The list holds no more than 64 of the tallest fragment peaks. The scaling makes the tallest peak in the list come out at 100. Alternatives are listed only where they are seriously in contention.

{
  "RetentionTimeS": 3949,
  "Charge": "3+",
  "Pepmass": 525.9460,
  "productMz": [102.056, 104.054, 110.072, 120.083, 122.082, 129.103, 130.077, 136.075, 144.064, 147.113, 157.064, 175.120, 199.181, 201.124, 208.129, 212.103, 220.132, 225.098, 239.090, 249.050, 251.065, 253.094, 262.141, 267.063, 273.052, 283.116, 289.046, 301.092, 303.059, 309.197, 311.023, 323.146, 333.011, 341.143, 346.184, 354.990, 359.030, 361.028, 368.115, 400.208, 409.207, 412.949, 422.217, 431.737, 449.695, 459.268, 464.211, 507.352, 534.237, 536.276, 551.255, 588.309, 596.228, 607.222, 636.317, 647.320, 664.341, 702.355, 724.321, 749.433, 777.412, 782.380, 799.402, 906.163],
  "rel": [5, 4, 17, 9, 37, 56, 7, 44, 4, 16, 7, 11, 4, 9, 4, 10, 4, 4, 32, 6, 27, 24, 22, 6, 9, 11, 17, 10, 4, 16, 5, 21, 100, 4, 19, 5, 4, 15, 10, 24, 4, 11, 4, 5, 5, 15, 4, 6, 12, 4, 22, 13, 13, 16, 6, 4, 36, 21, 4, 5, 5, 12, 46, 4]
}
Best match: QGHVEIIPNELGNR (prob. 0.99)
Theoretical neutral mass: 1574.8165 Da
Precursor error: -0.2 ppm
Explained intensity: 32%
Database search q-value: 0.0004
Measured neutral mass: 1574.816 Da
Interpreted peaks: y1 175.12; y3 346.18; y4 459.27; y5 588.31; y6 702.36; y7 799.40; y7++ 400.21; b3 323.15; b4 422.22; b5 551.26; b6 664.34; b7 777.41; y7-NH3 782.38; b5-NH3 534.24; b6-NH3 647.32; a7 749.43; Imm-E 102.06; Imm-H 110.07

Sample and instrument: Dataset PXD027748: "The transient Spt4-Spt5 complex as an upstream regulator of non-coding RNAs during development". Sample from Paramecium tetraurelia. Conditions of this sample: material: whole-cell extract; time: beginning of sexual cycle (meiosis); medium: WGP medium, then starved; extract: anti-FLAG immunoprecipitate. Enzyme: trypsin. Spectrometer: Q Exactive.